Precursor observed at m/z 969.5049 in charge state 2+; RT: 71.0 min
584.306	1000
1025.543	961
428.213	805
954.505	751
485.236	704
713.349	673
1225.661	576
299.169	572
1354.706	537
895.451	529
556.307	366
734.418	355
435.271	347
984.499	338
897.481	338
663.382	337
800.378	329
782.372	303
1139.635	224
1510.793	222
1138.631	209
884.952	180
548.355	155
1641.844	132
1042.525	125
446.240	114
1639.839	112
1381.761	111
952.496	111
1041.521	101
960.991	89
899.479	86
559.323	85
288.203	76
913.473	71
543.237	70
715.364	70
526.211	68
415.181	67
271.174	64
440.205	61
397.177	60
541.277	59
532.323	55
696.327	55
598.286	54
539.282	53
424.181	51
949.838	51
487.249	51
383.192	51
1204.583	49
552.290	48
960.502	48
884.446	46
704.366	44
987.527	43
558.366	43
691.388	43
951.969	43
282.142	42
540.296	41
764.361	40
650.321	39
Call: [Carbamidomethyl]-IQEGVESLAGYADIFLR (good)
Modified residues: carbamidomethylation on the N-terminus
Elemental formula: C87H136N22O28
Bond coverage: 15 of 16
Protein match: Propionyl-CoA carboxylase beta chain, mitochondrial (PCCB, P05166)
Residues: 166-182
Measured neutral mass: 1936.995 Da
What each peak is:
- a2, 271.174
- b2-17, 282.142
- y2, 288.203
- b2, 299.169
- EGVE internal, 415.181
- b3, 428.213
- y3, 435.271
- b4, 485.236
- y4, 548.355
- a5, 556.307
- b5, 584.306
- y5, 663.382
- b6-17, 696.327
- b6, 713.349
- y6, 734.418
- b7-18, 782.372
- b7, 800.378
- y16^2+, 884.446
- b8-18, 895.451
- y7, 897.481
- b8, 913.473
- y8, 954.505
- precursor-18^2+, 960.502
- precursor-17^2+, 960.991
- b9, 984.499
- y9, 1025.543
- b10, 1041.521
- b10 isotope, 1042.525
- y10, 1138.631
- y10 isotope, 1139.635
- b11, 1204.583
- y11, 1225.661
- y12, 1354.706
- y14, 1510.793
- y15, 1639.839

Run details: organism=Homo sapiens. Sample details: strain: FreeStyle 293-F; material: cells; treatment: biotinylated GCGR antagonist; dose: 1 µM; time: 10 min. Proteins were subjected to digestion with trypsin.